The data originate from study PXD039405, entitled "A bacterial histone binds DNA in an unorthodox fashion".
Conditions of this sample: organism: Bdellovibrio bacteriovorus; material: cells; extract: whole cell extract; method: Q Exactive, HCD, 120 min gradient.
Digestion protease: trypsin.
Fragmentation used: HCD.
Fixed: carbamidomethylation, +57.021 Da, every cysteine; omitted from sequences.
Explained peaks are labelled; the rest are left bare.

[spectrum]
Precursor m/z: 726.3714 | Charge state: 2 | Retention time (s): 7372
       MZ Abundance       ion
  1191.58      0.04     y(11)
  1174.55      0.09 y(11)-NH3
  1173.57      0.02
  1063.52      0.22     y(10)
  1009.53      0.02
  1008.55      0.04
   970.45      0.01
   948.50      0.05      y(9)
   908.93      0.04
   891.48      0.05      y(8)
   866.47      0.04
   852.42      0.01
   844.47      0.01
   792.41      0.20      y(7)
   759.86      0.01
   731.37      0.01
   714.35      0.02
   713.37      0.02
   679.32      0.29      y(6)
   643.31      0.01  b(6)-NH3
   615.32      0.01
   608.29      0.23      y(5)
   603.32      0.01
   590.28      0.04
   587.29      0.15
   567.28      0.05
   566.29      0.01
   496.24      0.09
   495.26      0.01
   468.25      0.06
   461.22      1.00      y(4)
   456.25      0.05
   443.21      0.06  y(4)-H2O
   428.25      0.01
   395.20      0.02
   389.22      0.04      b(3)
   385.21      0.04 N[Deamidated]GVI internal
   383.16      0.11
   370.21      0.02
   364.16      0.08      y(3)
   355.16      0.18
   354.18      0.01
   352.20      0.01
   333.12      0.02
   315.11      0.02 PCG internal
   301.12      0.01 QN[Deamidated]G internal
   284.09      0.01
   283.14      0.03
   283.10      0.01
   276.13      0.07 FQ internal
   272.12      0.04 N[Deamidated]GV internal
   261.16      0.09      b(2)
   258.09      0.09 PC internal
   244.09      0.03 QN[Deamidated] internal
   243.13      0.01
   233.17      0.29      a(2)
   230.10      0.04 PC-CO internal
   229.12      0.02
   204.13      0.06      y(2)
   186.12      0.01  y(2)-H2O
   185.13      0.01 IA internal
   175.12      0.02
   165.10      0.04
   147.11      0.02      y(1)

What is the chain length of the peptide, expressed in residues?
13 residues long.

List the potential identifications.
LFQN[Deamidated]GVIAFPCGK
ID confidence: 99%

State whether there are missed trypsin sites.
None.

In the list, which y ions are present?
y1, y2, y3, y4, y5, y6, y7, y8, y9, y10 and y11.

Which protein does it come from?
Acetylornithine aminotransferase (B9G79_17650, A0A1Z3NCR8, Bdellovibrio bacteriovorus), residues 413 to 425.